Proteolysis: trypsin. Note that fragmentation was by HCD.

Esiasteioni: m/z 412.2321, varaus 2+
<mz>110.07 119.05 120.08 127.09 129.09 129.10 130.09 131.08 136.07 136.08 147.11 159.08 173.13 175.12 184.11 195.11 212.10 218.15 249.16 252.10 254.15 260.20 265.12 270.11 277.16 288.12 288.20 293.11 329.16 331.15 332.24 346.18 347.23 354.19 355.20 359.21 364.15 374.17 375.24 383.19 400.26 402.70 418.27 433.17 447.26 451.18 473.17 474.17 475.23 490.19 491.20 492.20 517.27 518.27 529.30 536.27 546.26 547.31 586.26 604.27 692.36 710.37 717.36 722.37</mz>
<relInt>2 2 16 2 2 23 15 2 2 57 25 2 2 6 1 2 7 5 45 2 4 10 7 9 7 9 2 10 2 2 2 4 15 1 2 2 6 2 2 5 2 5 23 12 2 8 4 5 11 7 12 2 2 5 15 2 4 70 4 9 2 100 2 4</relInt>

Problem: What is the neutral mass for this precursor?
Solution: The m/z less the proton mass (1.00728), all multiplied by 2, is 822.450 Da.

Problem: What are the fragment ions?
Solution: {"147.11": "y(1) +K", "260.20": "y(2) +I", "347.23": "y(3) +S", "418.27": "y(4) +A", "547.31": "y(5) +E", "710.37": "y(6) +Y", "277.16": "b(2) +IY", "129.10": "y(1)-18", "130.09": "y(1)-17", "400.26": "y(4)-18", "529.30": "y(5)-18", "546.26": "b(5)-18", "249.16": "a(2)", "131.08": "internal-AS-28", "159.08": "internal-AS", "265.12": "internal-YE-28", "270.11": "internal-EAS-18", "288.12": "internal-EAS", "293.11": "internal-YE", "364.15": "internal-YEA", "451.18": "internal-YEAS", "136.08": "imm. Y"}

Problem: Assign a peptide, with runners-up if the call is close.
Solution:
#1 IYEASIK (prob. 99%)

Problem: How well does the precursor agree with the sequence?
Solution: Compared with the calculated m/z (412.2316), the error amounts to +1.1 ppm.

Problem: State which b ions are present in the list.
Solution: b2.

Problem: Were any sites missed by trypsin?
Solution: None present.